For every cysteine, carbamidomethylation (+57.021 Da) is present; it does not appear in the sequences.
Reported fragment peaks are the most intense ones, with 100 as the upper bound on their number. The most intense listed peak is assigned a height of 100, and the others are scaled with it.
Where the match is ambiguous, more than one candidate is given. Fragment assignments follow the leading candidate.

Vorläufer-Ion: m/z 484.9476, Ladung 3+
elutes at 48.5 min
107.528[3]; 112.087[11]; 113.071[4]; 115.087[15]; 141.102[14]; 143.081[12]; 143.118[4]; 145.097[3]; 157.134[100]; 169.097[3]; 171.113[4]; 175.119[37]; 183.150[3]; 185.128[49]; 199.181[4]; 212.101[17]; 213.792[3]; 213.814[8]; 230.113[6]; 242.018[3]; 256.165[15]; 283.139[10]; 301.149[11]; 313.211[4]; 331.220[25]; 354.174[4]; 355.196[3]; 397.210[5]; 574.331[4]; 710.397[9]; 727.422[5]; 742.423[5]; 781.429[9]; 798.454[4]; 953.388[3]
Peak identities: immonium R-NH3 = 112.087; AA-CO internal = 115.087; AP-CO internal = 141.102; AA internal = 143.081; AV-CO internal = 143.118; a2 = 157.134; AP internal = 169.097; AV internal = 171.113; y1 = 175.119; b2 = 185.128; AGT-H2O internal = 212.101; AGT internal = 230.113; b3 = 256.165; AAGT internal = 301.149; y2-H2O = 313.211; y2 = 331.220; PLAD internal = 397.210; y6-NH3 = 710.397; y6 = 727.422; y7-NH3 = 781.429; y7 = 798.454
Peptide: ALAAGTAVAPLADRR
Match probability: 0.90
Other candidates: nothing close
PTMs: none
Molecular formula: C62H109N21O19
Precursor error: +0.1 ppm
Share of listed intensity explained: 86%
Bond coverage: 6 of 14
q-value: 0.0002

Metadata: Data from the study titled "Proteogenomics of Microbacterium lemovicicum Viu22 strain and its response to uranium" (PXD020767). The sample is from Microbacterium sp. LEw-1055. The sample: strain: Viu22. Digested with trypsin. MS/MS acquired on Q Exactive HF.